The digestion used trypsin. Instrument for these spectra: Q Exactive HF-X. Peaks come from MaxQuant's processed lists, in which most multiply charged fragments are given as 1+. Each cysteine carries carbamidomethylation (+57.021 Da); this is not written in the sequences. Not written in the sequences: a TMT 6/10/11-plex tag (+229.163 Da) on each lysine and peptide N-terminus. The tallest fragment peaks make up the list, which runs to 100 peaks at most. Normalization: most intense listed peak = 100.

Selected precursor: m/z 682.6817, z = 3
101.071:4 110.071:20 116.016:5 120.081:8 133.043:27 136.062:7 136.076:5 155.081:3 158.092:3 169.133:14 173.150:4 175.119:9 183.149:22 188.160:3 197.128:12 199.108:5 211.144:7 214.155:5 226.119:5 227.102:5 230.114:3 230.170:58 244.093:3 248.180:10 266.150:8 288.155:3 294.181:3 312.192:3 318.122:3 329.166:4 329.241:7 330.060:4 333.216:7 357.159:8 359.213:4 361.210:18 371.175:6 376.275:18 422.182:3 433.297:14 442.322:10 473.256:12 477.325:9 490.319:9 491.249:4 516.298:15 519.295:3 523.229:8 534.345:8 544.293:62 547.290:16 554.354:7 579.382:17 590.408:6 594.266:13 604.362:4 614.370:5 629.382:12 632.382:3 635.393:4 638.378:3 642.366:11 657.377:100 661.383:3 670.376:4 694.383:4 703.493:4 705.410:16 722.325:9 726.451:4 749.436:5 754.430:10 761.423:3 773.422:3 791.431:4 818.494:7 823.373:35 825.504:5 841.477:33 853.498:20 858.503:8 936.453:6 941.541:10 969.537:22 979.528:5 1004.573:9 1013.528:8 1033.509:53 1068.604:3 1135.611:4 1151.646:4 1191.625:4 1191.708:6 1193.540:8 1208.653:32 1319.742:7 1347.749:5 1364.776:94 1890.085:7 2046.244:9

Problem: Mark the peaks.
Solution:
  657.377 b4
  544.293 b3
  230.170 tag ion
  1033.509 y9
  823.373 y7
  133.043 immonium C(cam)
  853.498 b6
  516.298 a3
  594.266 y5
  473.256 b2
  629.382 a4
  754.430 b5
  175.119 y1
  722.325 y6
  1193.540 y10
  357.159 int PVC
  523.229 y4
  1013.528 b7
  371.175 int CPI
  936.453 y8
  825.504 a6
  101.071 immonium Q
  359.213 b1
  318.122 y2-NH3
  312.192 int PIT
  158.092 y1-NH3
  422.182 y3
  294.181 int PIT-H2O

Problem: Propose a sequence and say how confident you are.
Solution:
  ENALPVCPITQATSCR [99%]

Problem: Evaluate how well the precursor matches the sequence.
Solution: The m/z should be 682.6818 in theory, so the error is -0.2 ppm.

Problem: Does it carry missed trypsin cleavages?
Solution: Missed cleavages: none.

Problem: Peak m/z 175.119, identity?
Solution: Peak at m/z 175.119, assigned y1: the last residue (R), charge 1+.

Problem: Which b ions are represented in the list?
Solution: b1, b2, b3, b4, b5, b6 and b7.